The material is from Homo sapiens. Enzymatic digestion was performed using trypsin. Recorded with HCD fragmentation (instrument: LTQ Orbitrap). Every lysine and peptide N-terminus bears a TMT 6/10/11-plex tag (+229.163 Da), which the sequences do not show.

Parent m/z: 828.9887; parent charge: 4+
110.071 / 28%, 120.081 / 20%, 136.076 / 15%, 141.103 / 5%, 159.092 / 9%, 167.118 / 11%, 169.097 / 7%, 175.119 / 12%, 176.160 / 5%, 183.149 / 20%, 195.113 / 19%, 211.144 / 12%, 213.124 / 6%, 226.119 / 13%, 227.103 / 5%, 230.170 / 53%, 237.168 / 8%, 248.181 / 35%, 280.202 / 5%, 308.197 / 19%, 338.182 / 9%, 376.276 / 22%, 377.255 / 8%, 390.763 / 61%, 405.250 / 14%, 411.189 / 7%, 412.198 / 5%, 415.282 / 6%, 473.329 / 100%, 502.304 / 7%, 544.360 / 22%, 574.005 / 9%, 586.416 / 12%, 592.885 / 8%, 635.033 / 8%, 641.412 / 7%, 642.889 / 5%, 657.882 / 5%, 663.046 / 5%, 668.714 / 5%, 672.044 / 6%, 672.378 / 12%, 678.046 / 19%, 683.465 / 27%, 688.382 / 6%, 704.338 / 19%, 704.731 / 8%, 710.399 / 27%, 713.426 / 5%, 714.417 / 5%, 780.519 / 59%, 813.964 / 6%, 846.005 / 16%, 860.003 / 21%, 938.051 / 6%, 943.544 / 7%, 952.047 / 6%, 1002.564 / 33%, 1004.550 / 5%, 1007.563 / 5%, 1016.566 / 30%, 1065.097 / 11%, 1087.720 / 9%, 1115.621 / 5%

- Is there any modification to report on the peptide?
  No, none to report.

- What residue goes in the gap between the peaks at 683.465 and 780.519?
  For a gap of 97.054, the match is proline (P), with residue mass 97.053.

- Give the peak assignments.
  376.28 y(1) | 473.33 y(2) | 237.17 y(2)++ | 586.42 y(3) | 683.47 y(4) | 780.52 y(5) | 390.76 y(5)++ | 1087.72 y(8) | 544.36 y(8)++ | 592.89 y(9)++ | 641.41 y(10)++ | 704.34 b(5) | 657.88 b(8)++ | 860.00 b(12)++ | 952.05 b(14)++ | 635.03 b(14)+++ | 1016.57 b(15)++ | 678.05 b(15)+++ | 1065.10 b(16)++ | 710.40 b(16)+++ | 846.01 y(14)-NH3++ | 1007.56 b(15)-H2O++ | 167.12 internal PP-CO | 183.15 internal PL-CO | 195.11 internal PP | 211.14 internal PL | 227.10 internal EP | 308.20 internal PPL | 405.25 internal PPPL | 411.19 internal PSEP | 502.30 internal PPPLP | 688.38 internal NTDK | 230.17 tag ion

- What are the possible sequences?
  #1 SGNTDKPRPPPLPSEPPPPLPPLPK [high]

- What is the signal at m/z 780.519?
  m/z 780.519 corresponds to y(5), i.e. the last 5 residues (PPLPK), charge 1+.